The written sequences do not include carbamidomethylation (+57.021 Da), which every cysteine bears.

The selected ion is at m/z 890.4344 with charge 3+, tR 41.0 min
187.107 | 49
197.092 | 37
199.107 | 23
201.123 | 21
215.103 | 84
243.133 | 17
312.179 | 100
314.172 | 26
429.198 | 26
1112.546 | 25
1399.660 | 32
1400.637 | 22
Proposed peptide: [Acetyl]-TAVDLESLASQLTADLQEVSEDHR, probability 40%; alternatively another sequence or form, probability 60%
Observed mass: 2668.281 Da
Identified fragments:
| m/z | ion |
|---|---|
| 187.107 | a2 |
| 197.092 | b2-H2O |
| 201.123 | SL internal |
| 215.103 | b2 |
| 243.133 | LE internal |
| 312.179 | y2 |
| 314.172 | b3 |
| 429.198 | b4 |
| 1112.546 | y9 |
| 1399.660 | y12 |

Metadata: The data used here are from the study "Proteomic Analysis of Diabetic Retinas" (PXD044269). The sample originates from Mus musculus. The peptides come from proteins digested with trypsin. Data were collected with HCD fragmentation on LTQ Orbitrap Velos.